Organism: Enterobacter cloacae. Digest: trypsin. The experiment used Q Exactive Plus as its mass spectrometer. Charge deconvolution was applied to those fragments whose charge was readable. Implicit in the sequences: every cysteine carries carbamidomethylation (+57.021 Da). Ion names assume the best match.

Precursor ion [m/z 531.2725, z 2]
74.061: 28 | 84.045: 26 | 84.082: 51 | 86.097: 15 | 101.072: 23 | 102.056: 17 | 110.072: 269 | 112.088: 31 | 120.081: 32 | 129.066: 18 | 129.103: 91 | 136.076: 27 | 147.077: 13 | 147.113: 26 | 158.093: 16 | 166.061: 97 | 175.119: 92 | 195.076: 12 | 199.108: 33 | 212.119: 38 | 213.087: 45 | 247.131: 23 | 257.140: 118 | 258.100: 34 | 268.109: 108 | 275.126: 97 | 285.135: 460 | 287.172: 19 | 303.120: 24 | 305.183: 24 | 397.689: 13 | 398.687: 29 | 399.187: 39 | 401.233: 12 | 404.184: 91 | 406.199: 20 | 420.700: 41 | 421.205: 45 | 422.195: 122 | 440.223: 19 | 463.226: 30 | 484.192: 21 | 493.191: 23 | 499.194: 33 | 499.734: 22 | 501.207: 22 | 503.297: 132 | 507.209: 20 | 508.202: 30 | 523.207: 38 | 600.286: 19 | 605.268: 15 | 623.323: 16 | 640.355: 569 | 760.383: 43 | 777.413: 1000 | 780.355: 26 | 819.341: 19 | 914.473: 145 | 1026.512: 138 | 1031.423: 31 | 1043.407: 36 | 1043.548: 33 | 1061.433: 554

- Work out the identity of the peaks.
  175.119: y1; 503.297: y4; 640.355: y5; 777.413: y6; 914.473: y7; 285.135: b2; 422.195: b3; 158.093: y1-17; 623.323: y5-17; 760.383: y6-17; 404.184: b3-18; 257.140: a2; 247.131: internal-HH-28; 275.126: internal-HH; 74.061: Imm-T; 86.097: Imm-L/I; 110.072: Imm-H; 112.088: Imm-R-17; 120.081: Imm-F

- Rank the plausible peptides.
  1. FHHHLNTR	0.99

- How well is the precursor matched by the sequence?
  That is an error of -1.0 ppm, since the calculated m/z is 531.2730.